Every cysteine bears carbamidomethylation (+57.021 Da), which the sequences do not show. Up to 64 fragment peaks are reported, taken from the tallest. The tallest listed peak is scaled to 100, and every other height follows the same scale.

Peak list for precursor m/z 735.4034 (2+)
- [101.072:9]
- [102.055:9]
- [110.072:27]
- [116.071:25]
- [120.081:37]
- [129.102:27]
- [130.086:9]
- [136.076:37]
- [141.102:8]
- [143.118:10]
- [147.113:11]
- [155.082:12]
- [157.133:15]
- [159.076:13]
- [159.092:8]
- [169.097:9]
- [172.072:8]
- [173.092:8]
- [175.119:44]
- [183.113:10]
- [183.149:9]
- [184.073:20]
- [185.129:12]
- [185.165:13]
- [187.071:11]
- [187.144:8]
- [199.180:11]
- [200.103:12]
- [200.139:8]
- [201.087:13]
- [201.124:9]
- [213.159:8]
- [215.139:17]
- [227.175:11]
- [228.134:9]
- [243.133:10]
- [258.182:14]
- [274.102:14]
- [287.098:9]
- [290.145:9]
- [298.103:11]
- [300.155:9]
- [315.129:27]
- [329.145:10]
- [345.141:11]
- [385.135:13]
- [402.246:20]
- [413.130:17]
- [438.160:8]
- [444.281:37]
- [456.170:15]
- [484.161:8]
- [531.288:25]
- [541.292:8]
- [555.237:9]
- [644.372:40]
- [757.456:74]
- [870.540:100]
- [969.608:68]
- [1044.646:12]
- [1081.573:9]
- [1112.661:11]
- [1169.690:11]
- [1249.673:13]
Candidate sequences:
* ADNGE[Methyl]VILLENLR: weak, 50%
* AD[Methyl]NGEVILLENLR: very weak, 35%
Positional isomers that this scan does not fully resolve.
Species: Neurospora crassa
Marked peaks for the first candidate: {"102.055": "immonium E", "159.076": "a2", "175.119": "y1", "187.071": "b2", "287.098": "int DNG", "300.155": "int GE[Methyl]V", "315.129": "int NGE[Methyl]", "402.246": "y3", "531.288": "y4", "644.372": "y5", "757.456": "y6", "870.540": "y7", "969.608": "y8", "1112.661": "y9", "1169.690": "y10"}

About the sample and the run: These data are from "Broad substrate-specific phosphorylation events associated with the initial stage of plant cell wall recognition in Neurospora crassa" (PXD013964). Species sampled: Neurospora crassa. Experimental condition: strain: FGSC 2489; genotype: wild type; medium: Vogel's salts, pre-grown on 2% sucrose; treatment: glucomannodextrins; dose: 2 mM; time: 2 minute. Enzyme used for proteolysis: trypsin. The mass spectrometer used for acquisition was Q Exactive.